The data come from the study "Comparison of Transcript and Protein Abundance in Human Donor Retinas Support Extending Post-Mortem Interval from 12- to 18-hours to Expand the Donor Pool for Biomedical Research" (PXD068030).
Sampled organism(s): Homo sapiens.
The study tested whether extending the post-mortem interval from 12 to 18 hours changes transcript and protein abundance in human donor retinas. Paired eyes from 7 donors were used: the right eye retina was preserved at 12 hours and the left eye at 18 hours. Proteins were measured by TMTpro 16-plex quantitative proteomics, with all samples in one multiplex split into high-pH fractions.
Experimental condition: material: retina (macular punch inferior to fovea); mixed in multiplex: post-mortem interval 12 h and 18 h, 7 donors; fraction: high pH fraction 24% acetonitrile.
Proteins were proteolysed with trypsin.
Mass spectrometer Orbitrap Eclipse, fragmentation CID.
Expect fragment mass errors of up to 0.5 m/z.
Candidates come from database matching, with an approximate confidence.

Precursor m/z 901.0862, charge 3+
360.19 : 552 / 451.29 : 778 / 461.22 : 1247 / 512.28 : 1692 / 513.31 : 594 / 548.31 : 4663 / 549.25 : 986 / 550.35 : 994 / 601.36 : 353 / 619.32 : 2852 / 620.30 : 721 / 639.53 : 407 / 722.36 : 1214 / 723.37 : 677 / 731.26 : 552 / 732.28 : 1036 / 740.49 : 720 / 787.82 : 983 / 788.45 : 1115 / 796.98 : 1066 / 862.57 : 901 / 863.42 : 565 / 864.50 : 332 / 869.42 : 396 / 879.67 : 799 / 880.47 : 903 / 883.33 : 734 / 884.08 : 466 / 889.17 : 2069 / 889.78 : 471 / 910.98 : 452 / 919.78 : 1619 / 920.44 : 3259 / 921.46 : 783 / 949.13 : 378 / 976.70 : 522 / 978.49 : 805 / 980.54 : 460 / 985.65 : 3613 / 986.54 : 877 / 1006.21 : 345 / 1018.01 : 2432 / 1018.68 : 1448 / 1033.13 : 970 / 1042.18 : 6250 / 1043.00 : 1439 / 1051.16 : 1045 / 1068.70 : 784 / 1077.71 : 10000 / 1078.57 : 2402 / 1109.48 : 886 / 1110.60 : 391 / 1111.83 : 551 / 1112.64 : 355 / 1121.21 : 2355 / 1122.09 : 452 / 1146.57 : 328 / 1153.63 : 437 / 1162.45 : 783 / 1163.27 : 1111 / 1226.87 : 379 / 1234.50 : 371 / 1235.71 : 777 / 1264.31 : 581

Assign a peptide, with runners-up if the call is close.
(+304.21)-SQSDPTPEMDSLMDMLASTQGR
Probability correct: 99%

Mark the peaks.
y3 = 360.19, y4 = 461.22, y5 = 548.31, y5 isotope = 549.25, y6-18 = 601.36, y6 = 619.32, y6 isotope = 620.30, b4 = 722.36, b4 isotope = 723.37, y7 = 732.28, b11^2+ = 740.49, b12-18^2+ = 787.82, b12^2+ = 796.98, b13^2+ = 862.57, b14-18^2+ = 910.98, b14^2+ = 919.78, b6 = 920.44, b6 isotope = 921.46, y9 = 978.49, b15^2+ = 985.65, b16-18^2+ = 1033.13, b16^2+ = 1042.18, b17^2+ = 1077.71, y10 = 1109.48, y10 isotope = 1110.60, b18^2+ = 1121.21, b8 = 1146.57, b20^2+ = 1235.71, b21^2+ = 1264.31

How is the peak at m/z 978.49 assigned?
m/z 978.49 is y9: the last 9 residues (DMLASTQGR), charge 1+.

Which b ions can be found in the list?
b4, b6, b8, b11, b12, b13, b14, b15, b16, b17, b18, b20 and b21.

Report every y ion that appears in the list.
y3, y4, y5, y6, y7, y9 and y10.

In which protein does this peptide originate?
Purkinje cell protein 2 homolog (PCP2, Q8IVA1), residues 55 to 76.